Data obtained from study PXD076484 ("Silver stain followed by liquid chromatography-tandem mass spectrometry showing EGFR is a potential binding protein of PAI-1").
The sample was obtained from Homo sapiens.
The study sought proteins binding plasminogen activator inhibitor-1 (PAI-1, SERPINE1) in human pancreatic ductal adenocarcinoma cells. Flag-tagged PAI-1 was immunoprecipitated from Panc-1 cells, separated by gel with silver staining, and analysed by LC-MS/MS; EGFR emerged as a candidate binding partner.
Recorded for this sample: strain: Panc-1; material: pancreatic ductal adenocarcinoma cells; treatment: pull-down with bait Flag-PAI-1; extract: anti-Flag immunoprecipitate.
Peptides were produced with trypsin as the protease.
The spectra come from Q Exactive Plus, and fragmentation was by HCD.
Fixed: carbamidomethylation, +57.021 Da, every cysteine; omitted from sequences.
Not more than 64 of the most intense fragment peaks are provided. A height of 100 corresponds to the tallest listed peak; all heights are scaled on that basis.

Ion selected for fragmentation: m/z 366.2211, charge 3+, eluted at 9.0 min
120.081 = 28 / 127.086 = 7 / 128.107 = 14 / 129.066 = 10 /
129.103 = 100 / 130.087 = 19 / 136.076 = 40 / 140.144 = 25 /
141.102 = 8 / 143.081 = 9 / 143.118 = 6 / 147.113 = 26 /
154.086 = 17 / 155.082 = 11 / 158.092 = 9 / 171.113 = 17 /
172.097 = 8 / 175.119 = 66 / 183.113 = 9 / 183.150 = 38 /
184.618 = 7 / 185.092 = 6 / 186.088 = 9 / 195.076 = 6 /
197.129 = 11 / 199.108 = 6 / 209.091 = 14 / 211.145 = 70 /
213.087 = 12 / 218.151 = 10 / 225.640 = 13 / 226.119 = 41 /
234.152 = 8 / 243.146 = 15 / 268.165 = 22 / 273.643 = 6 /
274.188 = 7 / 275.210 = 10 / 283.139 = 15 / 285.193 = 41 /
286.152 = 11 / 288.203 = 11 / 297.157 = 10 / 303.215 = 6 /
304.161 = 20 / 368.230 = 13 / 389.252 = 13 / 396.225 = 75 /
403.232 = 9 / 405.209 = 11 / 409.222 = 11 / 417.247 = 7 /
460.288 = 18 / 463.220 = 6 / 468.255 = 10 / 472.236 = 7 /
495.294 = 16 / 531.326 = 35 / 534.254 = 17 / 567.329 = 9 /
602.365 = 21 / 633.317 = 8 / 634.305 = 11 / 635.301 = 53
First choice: [Delta:H(2)C(2)]-IAGQVAAANKK
Confidence: 90%
Error: +1.3 ppm
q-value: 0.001
Protein: Small ribosomal subunit protein eS19 (RPS19, P39019)
Protein positions: 134-144
Protein's organism: Homo sapiens
Stretches of unproven order: I1-A2
Fragment annotation: y1-H2O = 129.103 | y1-NH3 = 130.087 | y1 = 147.113 | a2 = 183.150 | b2 = 211.145 | b3 = 268.165 | y2 = 275.210 | a4 = 368.230 | y3 = 389.252 | b4 = 396.225 | y4 = 460.288 | b5 = 495.294 | y5 = 531.326 | y6 = 602.365